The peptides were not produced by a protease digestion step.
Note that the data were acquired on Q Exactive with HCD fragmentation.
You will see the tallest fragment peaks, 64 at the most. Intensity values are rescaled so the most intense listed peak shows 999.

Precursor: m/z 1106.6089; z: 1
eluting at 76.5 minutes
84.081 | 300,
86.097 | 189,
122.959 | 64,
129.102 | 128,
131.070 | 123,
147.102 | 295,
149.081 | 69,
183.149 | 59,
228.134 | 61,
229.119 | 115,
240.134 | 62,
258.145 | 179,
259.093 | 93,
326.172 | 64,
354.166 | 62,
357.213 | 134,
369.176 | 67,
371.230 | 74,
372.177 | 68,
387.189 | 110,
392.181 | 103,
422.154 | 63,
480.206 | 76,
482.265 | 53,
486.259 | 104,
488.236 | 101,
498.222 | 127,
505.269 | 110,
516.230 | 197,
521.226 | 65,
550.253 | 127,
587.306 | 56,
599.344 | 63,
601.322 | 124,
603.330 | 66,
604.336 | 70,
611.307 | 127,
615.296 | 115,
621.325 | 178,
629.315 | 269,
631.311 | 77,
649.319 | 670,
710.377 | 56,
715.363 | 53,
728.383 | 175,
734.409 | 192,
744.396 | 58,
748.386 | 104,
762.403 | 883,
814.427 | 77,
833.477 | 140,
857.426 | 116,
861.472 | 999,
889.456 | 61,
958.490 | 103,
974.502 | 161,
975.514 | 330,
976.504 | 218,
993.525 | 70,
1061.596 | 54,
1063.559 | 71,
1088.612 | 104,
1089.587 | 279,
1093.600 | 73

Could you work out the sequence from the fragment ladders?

The precursor ion (m/z 1106.6089, charge 1+) has a neutral mass of 1105.602 Da.

b series | from N-terminus | start H+ (1.007):
b2 258.145: +257.138 = a gap consistent with E + K, or R + T
b3 387.189: +129.044 = E
b4 550.253: +163.064 = Y
b5 649.319: +99.066 = V
b6 762.403: +113.084 = L/I
b7 861.472: +99.069 = V
b8 975.514: +114.042 = N
From the last b ion to the whole peptide (MH+ - H2O): 113.08 = L/I

From these steps alone: <257.138>EYVLVNL. I and L are not distinguished.

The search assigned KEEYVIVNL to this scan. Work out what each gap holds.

- KE: calculated 257.138, observed 257.138
Whole peptide: calculated 1105.602 Da, measured 1105.602.

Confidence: 99%
Annotated peaks:
mz,ion
258.145,b2
387.189,b3
550.253,b4
649.319,b5
762.403,b6
861.472,b7
975.514,b8
228.134,y2-H2O
631.311,b5-H2O
744.396,b6-H2O
958.490,b8-NH3
621.325,a5
734.409,a6
833.477,a7
1089.587,p-NH3
259.093,internal EE
392.181,internal EYV
422.154,internal EEY
505.269,internal EYVI
521.226,internal EEYV
84.081,Imm-K-NH3
86.097,Imm-L/I